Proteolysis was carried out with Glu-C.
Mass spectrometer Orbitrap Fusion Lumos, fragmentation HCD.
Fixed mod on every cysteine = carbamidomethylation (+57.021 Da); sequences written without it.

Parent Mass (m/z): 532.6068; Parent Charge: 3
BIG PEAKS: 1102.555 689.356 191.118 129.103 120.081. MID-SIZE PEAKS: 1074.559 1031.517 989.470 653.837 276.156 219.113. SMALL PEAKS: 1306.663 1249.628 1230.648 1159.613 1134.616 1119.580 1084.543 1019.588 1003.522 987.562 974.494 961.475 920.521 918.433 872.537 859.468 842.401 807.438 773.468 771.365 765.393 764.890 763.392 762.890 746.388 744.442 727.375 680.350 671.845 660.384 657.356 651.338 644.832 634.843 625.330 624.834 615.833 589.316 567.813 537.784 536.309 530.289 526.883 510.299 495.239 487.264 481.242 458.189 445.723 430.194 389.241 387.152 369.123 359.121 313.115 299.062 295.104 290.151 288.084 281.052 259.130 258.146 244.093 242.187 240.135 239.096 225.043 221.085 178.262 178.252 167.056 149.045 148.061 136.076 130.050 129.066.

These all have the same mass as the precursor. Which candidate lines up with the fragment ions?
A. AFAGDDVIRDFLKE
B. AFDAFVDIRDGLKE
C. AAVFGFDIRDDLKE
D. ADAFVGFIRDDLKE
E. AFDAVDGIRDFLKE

AFAGDDVIRDFLKE, listed as A.

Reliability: high, 99%
Matched peaks: 120.081 = Imm-F, 129.066 = int AG, 130.050 = y1-H2O, 148.061 = y1, 191.118 = a2, 219.113 = b2, 242.187 = int LK, 244.093 = int AGD, 258.146 = y2-H2O, 259.130 = y2-NH3, 276.156 = y2, 288.084 = int GDD, 290.151 = b3, 359.121 = int AGDD, 387.152 = int GDDV, 389.241 = y3, 510.299 = y8^2, 536.309 = y4, 567.813 = y9^2, 625.330 = y10^2, 644.832 = y11-H2O^2, 651.338 = y5, 653.837 = y11^2, 680.350 = y12-H2O^2, 689.356 = y12^2, 762.890 = y13^2, 763.392 = y13^2 13C, 771.365 = b8-H2O, 807.438 = y6, 920.521 = y7, 1019.588 = y8, 1134.616 = y9, 1306.663 = y11